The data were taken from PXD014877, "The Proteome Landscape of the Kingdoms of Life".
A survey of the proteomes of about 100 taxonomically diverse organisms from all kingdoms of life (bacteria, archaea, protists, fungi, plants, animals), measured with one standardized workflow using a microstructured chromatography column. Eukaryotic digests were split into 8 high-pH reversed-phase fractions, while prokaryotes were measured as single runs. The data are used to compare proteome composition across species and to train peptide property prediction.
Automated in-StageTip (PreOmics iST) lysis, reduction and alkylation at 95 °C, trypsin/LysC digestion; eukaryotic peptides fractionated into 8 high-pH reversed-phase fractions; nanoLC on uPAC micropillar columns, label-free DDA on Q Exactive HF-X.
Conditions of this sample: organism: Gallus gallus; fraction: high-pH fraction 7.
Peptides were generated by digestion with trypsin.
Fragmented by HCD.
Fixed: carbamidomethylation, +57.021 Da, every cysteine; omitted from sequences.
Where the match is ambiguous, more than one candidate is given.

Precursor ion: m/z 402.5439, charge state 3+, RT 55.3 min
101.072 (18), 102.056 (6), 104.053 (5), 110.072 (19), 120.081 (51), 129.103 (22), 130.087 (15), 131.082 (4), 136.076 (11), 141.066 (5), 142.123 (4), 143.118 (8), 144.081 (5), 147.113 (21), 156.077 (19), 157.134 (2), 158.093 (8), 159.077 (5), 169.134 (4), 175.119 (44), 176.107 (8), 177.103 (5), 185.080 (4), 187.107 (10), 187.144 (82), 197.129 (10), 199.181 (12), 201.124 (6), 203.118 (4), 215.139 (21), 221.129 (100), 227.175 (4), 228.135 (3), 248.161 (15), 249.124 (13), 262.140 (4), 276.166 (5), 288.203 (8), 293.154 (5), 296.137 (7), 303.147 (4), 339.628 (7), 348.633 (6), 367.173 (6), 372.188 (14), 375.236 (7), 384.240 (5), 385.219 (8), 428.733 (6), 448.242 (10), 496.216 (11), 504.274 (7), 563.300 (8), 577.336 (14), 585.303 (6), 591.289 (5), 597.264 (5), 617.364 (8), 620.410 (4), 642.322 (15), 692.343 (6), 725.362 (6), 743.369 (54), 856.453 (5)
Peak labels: immonium E (102.056) | immonium H (110.072) | immonium F (120.081) | y1-18 (129.103) | y1-17 (130.087) | int. TG-28 (131.082) | int. TG-18 (141.066) | y1 (147.113) | int. TG (159.077) | int. TI-28 (187.144) | int. TI-18 (197.129) | int. TI (215.139) | a2 (221.129) | y2 (248.161) | b2 (249.124) | y5^2+ (293.154) | int. TGH (296.137) | int. TGHA (367.173) | y7^2+ (372.188) | y8^2+ (428.733) | y4 (448.242) | y5 (585.303) | y6 (642.322) | y7-18 (725.362) | y7 (743.369) | y8 (856.453)
Likeliest peptide: TFTITGHAETK, almost certain, 99%
Mods: none | Molecular formula: C53H84N14O18 | Monoisotopic mass: 1204.6088 Da | Explained intensity: 63% | Residues whose order the peaks leave open: T1-F2, A8-E9